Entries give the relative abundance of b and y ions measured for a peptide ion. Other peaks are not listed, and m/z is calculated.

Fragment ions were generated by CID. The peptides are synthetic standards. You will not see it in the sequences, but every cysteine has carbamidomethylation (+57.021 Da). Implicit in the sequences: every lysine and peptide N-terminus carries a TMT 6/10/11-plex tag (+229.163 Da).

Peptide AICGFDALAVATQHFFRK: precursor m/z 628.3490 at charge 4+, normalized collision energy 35
276.176[1] y4+++
301.207[2] b1
376.276[8] y1
413.760[3] y4++
414.291[9] b2
421.910[3] y8+++
454.933[6] y9+++
478.612[4] y10+++
532.377[2] y2
539.986[10] y12+++
546.319[7] y6++
574.322[25] b3
578.328[7] y13+++
596.843[38] y7++
631.344[5] b4
632.362[7] y8++
646.358[1] y15+++
679.445[2] y3
681.896[74] y9++
699.702[2] y16+++
712.373[3] b17+++
717.414[100] y10++
773.956[24] y11++
778.412[4] b5
809.475[9] y12++
826.514[1] y4
842.938[1] b14++
866.988[6] y13++
893.439[9] b6
916.472[1] b15++
963.573[1] y5
964.476[26] b7
1077.560[3] b8
1148.597[2] b9

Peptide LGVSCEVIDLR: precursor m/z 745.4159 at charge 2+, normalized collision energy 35
288.203[61] y2
343.254[5] b1
400.276[5] b2
403.230[1] y3
499.344[8] b3
586.376[4] b4
615.382[7] y5
875.449[12] b6
904.456[2] y7
974.518[10] b7
991.488[9] y8
1087.602[7] b8
1090.556[1] y9
1147.578[11] y10
1202.629[100] b9
1315.713[3] b10

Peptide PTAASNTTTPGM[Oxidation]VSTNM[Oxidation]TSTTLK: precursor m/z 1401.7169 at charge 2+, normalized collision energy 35
428.271[4] b2
489.360[4] y2
499.308[9] b3
570.345[13] b4
590.407[9] y3
657.377[13] b5
691.455[9] y4
771.420[26] b6
778.487[13] y5
872.468[30] b7
879.535[13] y6
973.515[39] b8
1026.570[9] y7
1073.532[4] y18++
1074.563[100] b9
1140.613[13] y8
1171.616[4] b10
1228.637[9] b11
1238.609[4] y22++
1241.661[9] y9
1328.693[61] y10
1375.672[13] b12
1427.761[9] y11
1474.741[13] b13
1561.773[4] b14
1728.871[52] y14
1776.864[4] b16
1829.919[9] y15
1930.966[4] y16

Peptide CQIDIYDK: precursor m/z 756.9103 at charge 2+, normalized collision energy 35
376.276[90] y1
390.201[13] b1
491.303[15] y2
518.259[25] b2
631.344[24] b3
654.366[28] y3
746.370[61] b4
767.450[57] y4
859.455[27] b5
882.477[33] y5
995.561[16] y6
1022.518[16] b6
1123.620[16] y7
1137.545[100] b7

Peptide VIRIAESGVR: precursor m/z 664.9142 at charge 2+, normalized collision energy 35
329.239[13] b1
331.209[2] y3
418.241[100] y4
442.323[8] b2
444.257[7] y8++
456.297[6] b6++
499.813[2] b7++
500.799[5] y9++
528.324[10] b8++
547.283[3] y5
577.858[16] b9++
598.424[12] b3
618.321[11] y6
711.508[5] b4
731.405[15] y7
782.545[8] b5
887.506[9] y8
911.588[91] b6
998.620[3] b7
1000.590[4] y9
1055.641[5] b8
1154.709[31] b9

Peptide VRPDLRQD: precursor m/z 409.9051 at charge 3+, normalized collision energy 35
134.045[1] y1
243.174[12] b2++
262.103[2] y2
329.239[17] b1
349.213[69] b4++
372.188[100] y6++
418.204[3] y3
450.238[1] y7++
483.806[14] b6++
485.340[2] b2
531.289[38] y4
646.315[2] y5
743.368[4] y6

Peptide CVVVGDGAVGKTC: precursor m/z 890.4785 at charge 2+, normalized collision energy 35
390.201[17] b1
461.255[7] y7++
489.269[21] b2
588.338[38] b3
637.354[4] y3
687.406[32] b4
694.376[28] y4
695.882[8] y12++
744.428[12] b5
750.934[38] b11++
793.444[16] y5
801.458[46] b12++
859.455[100] b6
864.481[5] y6
916.476[4] b7
921.503[82] y7
987.513[14] b8
1036.529[8] y8
1086.582[14] b9
1093.551[43] y9
1143.603[3] b10
1192.619[28] y10
1291.688[15] y11
1390.756[7] y12

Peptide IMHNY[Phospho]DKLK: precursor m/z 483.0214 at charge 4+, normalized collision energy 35
306.180[23] b3++
343.254[16] b1
363.202[36] b4++
376.276[26] y1
423.812[100] y3++
440.244[30] y6+++
474.295[50] b2
484.717[4] b5++
485.930[11] y7+++
489.360[16] y2
518.603[5] b8+++
529.610[4] y8+++
542.230[36] b6++
602.841[39] y5++
611.354[58] b3
659.862[74] y6++
720.859[1] b7++
728.392[2] y7++
777.401[1] b8++